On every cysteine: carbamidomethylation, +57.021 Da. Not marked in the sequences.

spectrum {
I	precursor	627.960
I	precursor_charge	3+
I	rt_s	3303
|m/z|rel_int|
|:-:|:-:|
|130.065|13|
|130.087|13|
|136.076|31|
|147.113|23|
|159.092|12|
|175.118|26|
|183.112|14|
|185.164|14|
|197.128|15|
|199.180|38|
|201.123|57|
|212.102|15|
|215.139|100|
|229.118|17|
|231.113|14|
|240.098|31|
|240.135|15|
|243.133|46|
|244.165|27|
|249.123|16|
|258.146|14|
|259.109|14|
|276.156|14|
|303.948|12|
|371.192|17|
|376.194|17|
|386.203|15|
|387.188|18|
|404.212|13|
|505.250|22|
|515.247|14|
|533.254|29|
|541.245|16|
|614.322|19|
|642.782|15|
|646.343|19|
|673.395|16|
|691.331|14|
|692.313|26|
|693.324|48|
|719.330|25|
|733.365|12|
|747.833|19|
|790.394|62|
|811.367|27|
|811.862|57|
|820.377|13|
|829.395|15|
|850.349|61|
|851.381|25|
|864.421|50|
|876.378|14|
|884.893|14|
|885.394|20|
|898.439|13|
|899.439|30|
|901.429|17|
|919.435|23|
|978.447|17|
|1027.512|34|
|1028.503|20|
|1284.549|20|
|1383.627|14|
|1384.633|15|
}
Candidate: LEQQVDDLEGSLEQEK + a sodium ion in place of a proton (+21.982 Da) (site open)
Conf.: highly likely
Neutral mass: 1880.858 Da
Labelled peaks:
- 130.087: y1-NH3
- 147.113: y1
- 183.112: int(SL-H2O)
- 201.123: int(SL)
- 215.139: a2
- 243.133: b2
- 258.146: y2-H2O
- 276.156: y2
- 371.192: b3
- 386.203: y3-H2O
- 387.188: y3-NH3
- 404.212: y3
- 515.247: y4-H2O
- 533.254: y4
- 642.782: y11++
- 646.343: y5
- 692.313: y12++
- 733.365: y6
- 747.833: y13-NH3++
- 790.394: y7
- 811.367: y14-H2O++
- 811.862: y14-NH3++
- 820.377: y14++
- 850.349: b7
- 876.378: y15-NH3++
- 884.893: y15++
- 885.394: y15++ iso1
- 901.429: y8-H2O
- 919.435: y8
- 1284.549: y11
- 1383.627: y12
- 1384.633: y12 iso1

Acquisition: Sample species: Mus musculus. Digestion: trypsin. The fragmentation method was HCD, and the measurements were made on Q Exactive HF.